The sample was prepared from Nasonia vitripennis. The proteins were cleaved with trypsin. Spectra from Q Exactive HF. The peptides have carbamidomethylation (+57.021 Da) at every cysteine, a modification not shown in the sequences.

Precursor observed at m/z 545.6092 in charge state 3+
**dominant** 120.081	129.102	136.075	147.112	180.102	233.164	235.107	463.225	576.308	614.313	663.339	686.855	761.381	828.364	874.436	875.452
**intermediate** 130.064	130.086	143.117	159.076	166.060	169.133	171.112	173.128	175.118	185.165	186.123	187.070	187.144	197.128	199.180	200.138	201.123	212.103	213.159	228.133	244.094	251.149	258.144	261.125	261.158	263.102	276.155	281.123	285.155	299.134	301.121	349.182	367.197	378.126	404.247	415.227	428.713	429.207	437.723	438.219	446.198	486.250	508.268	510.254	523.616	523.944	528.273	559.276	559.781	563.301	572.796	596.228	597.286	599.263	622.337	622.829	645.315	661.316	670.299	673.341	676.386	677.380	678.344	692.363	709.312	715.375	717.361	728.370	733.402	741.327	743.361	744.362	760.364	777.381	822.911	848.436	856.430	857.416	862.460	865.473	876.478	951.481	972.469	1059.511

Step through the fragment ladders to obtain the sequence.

Taking the precursor at m/z 545.6092 with its charge of 3+, we get a neutral mass of 1633.806 Da.

y series, read from the C-terminus, beginning at water plus a proton (19.018):
y1 175.118: +156.100 = R
y3 349.182: +174.064 = a gap consistent with S + S
y4 463.225: +114.043 = N
y5 576.308: +113.083 = L/I
y6 663.339: +87.031 = S
y7 777.381: +114.042 = N
y8 874.436: +97.055 = P
Intact peptide (MH+) less the final y ion: 760.38 = a gap, left open

b ladder from the N-terminus, baseline proton = 1.007:
b? 614.313: +613.306 = a gap, left open
b? 761.381: +147.068 = F
b? 972.469: +211.088 = possibly N + P
b? 1059.511: +87.042 = S

Result: [613.306]FPNSLN[174.064]R, incomplete where a mass is shown. L = Leu or Ile.

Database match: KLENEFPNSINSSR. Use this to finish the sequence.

613.306 Da is KLENE, whose residues add up to 613.307.
174.064 Da is SS, whose residues add up to 174.064.
Its calculated mass is 1633.806 Da, and the precursor gives 1633.806.

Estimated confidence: high
Labelled peaks: imm(F) 120.081, y4 463.225, b6 761.381, b5 614.313, y8 874.436, y6 663.339, y5 576.308, y7 777.381, y1 175.118, y8++ 437.723, y7-NH3 760.364, y8-NH3 857.416, y3 349.182, b5-NH3 597.286, y4-NH3 446.198, y8-NH3++ 429.207, y8-H2O 856.430, internal PNS 299.134, internal PNS-H2O 281.123, b9 1059.511, y8-H2O++ 428.713, b8 972.469